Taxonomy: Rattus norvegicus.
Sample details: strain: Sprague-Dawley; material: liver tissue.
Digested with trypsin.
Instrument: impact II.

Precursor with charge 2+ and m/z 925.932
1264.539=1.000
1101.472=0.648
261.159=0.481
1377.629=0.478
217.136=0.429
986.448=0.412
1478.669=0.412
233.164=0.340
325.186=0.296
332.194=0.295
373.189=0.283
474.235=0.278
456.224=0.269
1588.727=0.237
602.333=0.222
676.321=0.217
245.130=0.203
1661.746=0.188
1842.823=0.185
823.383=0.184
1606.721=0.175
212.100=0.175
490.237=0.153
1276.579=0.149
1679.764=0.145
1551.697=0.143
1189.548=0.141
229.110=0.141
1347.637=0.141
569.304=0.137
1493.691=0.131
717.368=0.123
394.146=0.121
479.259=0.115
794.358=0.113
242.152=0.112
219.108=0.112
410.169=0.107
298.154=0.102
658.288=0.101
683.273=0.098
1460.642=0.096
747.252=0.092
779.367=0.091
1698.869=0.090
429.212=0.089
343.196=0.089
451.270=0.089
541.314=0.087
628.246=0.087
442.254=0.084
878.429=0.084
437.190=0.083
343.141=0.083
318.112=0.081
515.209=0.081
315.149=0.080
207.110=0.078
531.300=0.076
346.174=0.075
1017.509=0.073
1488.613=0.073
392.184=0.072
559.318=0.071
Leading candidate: MLQTLYDYFWWER
Assignment confidence: 0.99
Other contenders: nothing close
Monoisotopic mass: 1849.8498 Da
Matched intensity: 51%
Cleavages seen: 9 of 12
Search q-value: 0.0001
From protein: Ceramide synthase 2 (Cers2, Q3T1K1)
Order not fixed by the main ion series: M1-L2, W11-R13
Peak assignments: y8 at 1264.539, y7 at 1101.472, y9 at 1377.629, a2 at 217.136, y6 at 986.448, y10 at 1478.669, int. LQT-H2O at 325.186, b3 at 373.189, b4 at 474.235, b4-H2O at 456.224, y11-H2O at 1588.727, y4 at 676.321, b2 at 245.130, y5 at 823.383, y11 at 1606.721, y3 at 490.237, b5-H2O at 569.304, y10-H2O at 1460.642, int. LQT at 343.196